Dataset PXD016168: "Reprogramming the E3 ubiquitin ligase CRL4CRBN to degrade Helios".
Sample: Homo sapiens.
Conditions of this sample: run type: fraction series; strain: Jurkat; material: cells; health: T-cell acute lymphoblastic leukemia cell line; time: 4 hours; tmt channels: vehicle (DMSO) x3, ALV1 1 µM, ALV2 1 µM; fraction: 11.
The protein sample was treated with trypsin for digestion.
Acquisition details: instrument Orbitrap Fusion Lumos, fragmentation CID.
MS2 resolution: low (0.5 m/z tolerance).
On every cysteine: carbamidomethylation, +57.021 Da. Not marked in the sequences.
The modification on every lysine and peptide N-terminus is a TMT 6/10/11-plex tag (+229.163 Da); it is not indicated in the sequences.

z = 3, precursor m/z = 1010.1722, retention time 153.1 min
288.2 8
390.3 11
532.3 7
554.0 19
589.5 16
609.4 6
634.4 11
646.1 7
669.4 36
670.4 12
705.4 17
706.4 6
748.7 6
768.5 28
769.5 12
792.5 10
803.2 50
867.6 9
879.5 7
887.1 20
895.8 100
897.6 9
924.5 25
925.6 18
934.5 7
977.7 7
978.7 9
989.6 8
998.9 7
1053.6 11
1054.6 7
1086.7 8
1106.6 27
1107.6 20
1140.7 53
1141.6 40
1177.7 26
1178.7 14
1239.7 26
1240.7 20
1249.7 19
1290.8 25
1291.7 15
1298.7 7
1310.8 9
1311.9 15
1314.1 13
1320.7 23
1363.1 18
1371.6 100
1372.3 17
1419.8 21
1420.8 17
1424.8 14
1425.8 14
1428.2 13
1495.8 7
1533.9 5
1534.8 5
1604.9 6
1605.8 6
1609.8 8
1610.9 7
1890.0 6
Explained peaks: y2 288.2, y4 532.3, y5 669.4, y6 768.5, y7 867.6, y8 924.5, y9 1053.6, y10 1140.7, y11 1239.7, y12 1310.8, y13 1424.8, y14 1495.8, y14^2 748.7, y15 1609.8, b1 390.3, b3 634.4, b4 705.4, b5 792.5, b6 879.5, b8 1106.6, b8^2 554.0, b9 1177.7, b9^2 589.5, b10 1290.8, b10^2 646.1, b11 1419.8, b12 1533.9, b13 1604.9, b13^2 803.2, b15^2 895.8, b23^2 1314.1, b24^2 1371.6, b7-H2O 989.6, y5+i 670.4, b4+i 706.4, y6+i 769.5, y8+i 925.6, y9+i 1054.6, b8+i 1107.6, y10+i 1141.6, b9+i 1178.7, y11+i 1240.7, b10+i 1291.7, b11+i 1420.8, y13+i 1425.8, b12+i 1534.8, b13+i 1605.8, y15+i 1610.9
Call: CPFASSQVALENANAVSEGVVHEDLR (prob. 99%)
Elemental formula: C126[13C]4H207N36[15N]O44S
Theoretical neutral mass: 3027.4923 Da
Explained intensity: 83%
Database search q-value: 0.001
Protein match: Nucleolar protein 56 (NOP56, O00567)
Position in protein: 52-77
Organism: Homo sapiens
Order not shown by the fragments: P2-F3, Q7-V8, L25-R26